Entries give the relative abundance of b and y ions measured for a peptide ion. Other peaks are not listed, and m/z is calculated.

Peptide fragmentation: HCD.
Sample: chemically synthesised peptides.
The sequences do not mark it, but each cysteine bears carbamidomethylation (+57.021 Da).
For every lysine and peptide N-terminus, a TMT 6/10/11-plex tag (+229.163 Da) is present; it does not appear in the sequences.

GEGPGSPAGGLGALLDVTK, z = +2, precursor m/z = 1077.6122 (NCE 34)
  287.192; I=110 <b_1+>
  376.276; I=450 <y_1+>
  416.234; I=549 <b_2+>
  473.256; I=330 <b_3+>
  477.323; I=480 <y_2+>
  570.308; I=50 <b_4+>
  576.392; I=999 <y_3+>
  627.330; I=200 <b_5+>
  691.419; I=360 <y_4+>
  714.362; I=999 <b_6+>
  720.935; I=100 <y_13++>
  804.503; I=260 <y_5+>
  841.488; I=180 <y_16++>
  869.999; I=180 <y_17++>
  882.452; I=290 <b_8+>
  917.587; I=240 <y_6+>
  934.520; I=30 <y_18++>
  939.473; I=170 <b_9+>
  988.624; I=90 <y_7+>
  996.495; I=170 <b_10+>
  1045.646; I=350 <y_8+>
  1109.579; I=250 <b_11+>
  1158.729; I=80 <y_9+>
  1166.600; I=110 <b_12+>
  1215.751; I=130 <y_10+>
  1237.637; I=200 <b_13+>
  1272.772; I=310 <y_11+>
  1343.810; I=70 <y_12+>
  1350.721; I=170 <b_14+>
  1440.862; I=649 <y_13+>
  1463.806; I=170 <b_15+>
  1527.894; I=60 <y_14+>
  1578.833; I=430 <b_16+>
  1584.916; I=30 <y_15+>
  1677.901; I=80 <b_17+>
  1681.969; I=80 <y_16+>
  1738.990; I=100 <y_17+>
  1778.949; I=30 <b_18+>

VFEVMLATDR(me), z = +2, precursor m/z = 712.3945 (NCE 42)
  189.135; I=999 <y_1+>
  304.162; I=50 <y_2+>
  329.239; I=400 <b_1+>
  405.209; I=40 <y_3+>
  476.246; I=50 <y_4+>
  476.307; I=130 <b_2+>
  589.330; I=40 <y_5+>
  605.350; I=400 <b_3+>
  704.418; I=330 <b_4+>
  720.371; I=60 <y_6+>
  819.439; I=90 <y_7+>
  835.459; I=250 <b_5+>
  948.543; I=90 <b_6+>
  1019.580; I=20 <b_7+>
  1095.550; I=120 <y_9+>
  1235.654; I=10 <b_9+>

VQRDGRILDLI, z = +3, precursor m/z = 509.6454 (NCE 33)
  132.102; I=856 <y_1+>
  245.186; I=285 <y_2+>
  307.203; I=428 <b_3++>
  329.239; I=143 <b_1+>
  364.716; I=999 <b_4++>
  457.297; I=143 <b_2+>
  471.278; I=143 <b_6++>
  584.362; I=143 <b_8++>
  641.875; I=856 <b_9++>
  698.417; I=285 <b_10++>
  799.504; I=428 <y_7+>
  914.531; I=143 <y_8+>

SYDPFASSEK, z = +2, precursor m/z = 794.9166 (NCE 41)
  317.202; I=240 <b_1+>
  376.276; I=220 <y_1+>
  480.266; I=130 <b_2+>
  505.318; I=80 <y_2+>
  592.350; I=120 <y_3+>
  595.292; I=999 <b_3+>
  679.382; I=180 <y_4+>
  692.345; I=30 <b_4+>
  750.419; I=120 <y_5+>
  839.414; I=100 <b_5+>
  897.488; I=60 <y_6+>
  910.451; I=60 <b_6+>
  994.541; I=440 <y_7+>
  997.483; I=20 <b_7+>
  1084.515; I=20 <b_8+>
  1109.568; I=30 <y_8+>
  1213.557; I=20 <b_9+>

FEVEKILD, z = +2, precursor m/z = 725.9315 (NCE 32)
  247.129; I=10 <y_2+>
  377.239; I=200 <b_1+>
  506.281; I=280 <b_2+>
  546.329; I=430 <b_5++>
  602.871; I=859 <b_6++>
  605.350; I=150 <b_3+>
  659.413; I=999 <b_7++>
  734.392; I=220 <b_4+>
  846.513; I=140 <y_5+>
  945.582; I=210 <y_6+>
  1074.624; I=160 <y_7+>

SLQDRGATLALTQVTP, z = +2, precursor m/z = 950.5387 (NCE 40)
  116.071; I=440 <y_1+>
  217.118; I=320 <y_2+>
  317.202; I=140 <b_1+>
  430.286; I=80 <b_2+>
  529.793; I=120 <b_8++>
  558.345; I=80 <b_3+>
  586.335; I=360 <b_9++>
  621.854; I=999 <b_10++>
  673.372; I=240 <b_4+>
  678.396; I=589 <b_11++>
  728.920; I=450 <b_12++>
  729.414; I=210 <y_7+>
  792.949; I=460 <b_13++>
  829.473; I=40 <b_5+>
  842.498; I=40 <y_8+>
  886.494; I=10 <b_6+>
  957.531; I=10 <b_7+>
  1058.579; I=30 <b_8+>
  1171.663; I=50 <b_9+>
  1227.706; I=20 <y_12+>
  1242.700; I=130 <b_10+>
  1355.784; I=60 <b_11+>
  1456.832; I=60 <b_12+>
  1583.875; I=10 <y_15+>
  1584.891; I=40 <b_13+>

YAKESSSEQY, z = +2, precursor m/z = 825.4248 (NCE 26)
  310.140; I=50 <y_2+>
  393.234; I=60 <b_1+>
  464.271; I=50 <b_2+>
  519.305; I=60 <b_5++>
  562.821; I=90 <b_6++>
  606.337; I=90 <b_7++>
  670.859; I=509 <b_8++>
  734.888; I=999 <b_9++>
  821.529; I=30 <b_3+>
  950.571; I=40 <b_4+>
  1124.635; I=40 <b_6+>
  1186.579; I=70 <y_8+>
  1211.667; I=30 <b_7+>
  1257.616; I=120 <y_9+>
  1340.710; I=110 <b_8+>